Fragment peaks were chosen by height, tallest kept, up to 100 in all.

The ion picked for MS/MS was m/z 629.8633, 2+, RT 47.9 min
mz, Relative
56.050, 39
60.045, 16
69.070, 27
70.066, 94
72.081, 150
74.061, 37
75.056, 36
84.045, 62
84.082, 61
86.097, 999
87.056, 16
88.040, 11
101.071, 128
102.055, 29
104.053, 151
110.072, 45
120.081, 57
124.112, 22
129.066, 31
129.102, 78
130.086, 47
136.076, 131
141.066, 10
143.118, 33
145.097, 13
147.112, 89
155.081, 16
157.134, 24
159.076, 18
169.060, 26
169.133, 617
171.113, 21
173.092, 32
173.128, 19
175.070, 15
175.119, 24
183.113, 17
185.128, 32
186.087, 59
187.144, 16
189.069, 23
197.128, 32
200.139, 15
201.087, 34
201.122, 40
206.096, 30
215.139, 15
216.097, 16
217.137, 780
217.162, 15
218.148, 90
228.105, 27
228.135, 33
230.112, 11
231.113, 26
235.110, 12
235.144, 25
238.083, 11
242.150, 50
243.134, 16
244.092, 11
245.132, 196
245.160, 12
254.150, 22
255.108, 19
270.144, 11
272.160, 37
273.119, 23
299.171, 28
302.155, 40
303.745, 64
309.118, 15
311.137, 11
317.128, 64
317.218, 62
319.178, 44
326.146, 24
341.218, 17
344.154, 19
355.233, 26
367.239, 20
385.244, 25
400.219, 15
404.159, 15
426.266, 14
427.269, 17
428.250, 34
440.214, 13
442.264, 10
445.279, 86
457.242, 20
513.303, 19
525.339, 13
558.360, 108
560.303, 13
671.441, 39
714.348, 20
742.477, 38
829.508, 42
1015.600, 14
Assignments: 147.112 -> y1, 218.148 -> y2, 317.218 -> y3, 445.279 -> y4, 558.360 -> y5, 671.441 -> y6, 742.477 -> y7, 829.508 -> y8, 245.132 -> b2, 302.155 -> b3, 129.102 -> y1-18, 130.086 -> y1-17, 200.139 -> y2-18, 201.122 -> y2-17, 427.269 -> y4-18, 428.250 -> y4-17, 217.137 -> a2, 141.066 -> int. SA-18, 143.118 -> int. VA-28, 157.134 -> int. AI-28, 159.076 -> int. SA, 171.113 -> int. VA, 185.128 -> int. AI, 186.087 -> int. GQ, 189.069 -> int. MG, 216.097 -> int. QS, 228.135 -> int. QV, 242.150 -> int. LQ, 254.150 -> int. SAI-18, 255.108 -> int. GQS-18, 272.160 -> int. SAI, 273.119 -> int. GQS, 299.171 -> int. QVA, 317.128 -> int. MGQ, 341.218 -> int. LQV, 344.154 -> int. GQSA, 355.233 -> int. ILQ, 385.244 -> int. SAIL, 400.219 -> int. QSAI, 404.159 -> int. MGQS, 60.045 -> immonium S, 72.081 -> immonium V, 84.045 -> immonium Q-17, 84.082 -> immonium K-17, 86.097 -> immonium L/I, 101.071 -> immonium Q, 104.053 -> immonium M
Possible sequences:
* IMGQSAILQVAK	99%
Modified residues: none
Monoisotopic mass: 1257.7115 Da
Bonds covered: 10 of 11
From protein: Phage capsid-like C-terminal domain-containing protein (FTRO_0130200, A0A3F3HBW3)
Residues: 28-39

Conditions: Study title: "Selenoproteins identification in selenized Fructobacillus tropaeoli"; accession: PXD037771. The biological source of the sample is Fructobacillus tropaeoli. Sample details: strain: CRL 2034; material: cell-free extract; medium: MRSf; time: 24 h growth; extract: size-exclusion chromatography selenium peak fraction, trypsin digest. Digestion protease: trypsin. Peptides were fragmented with HCD and the spectra were recorded on Q Exactive HF.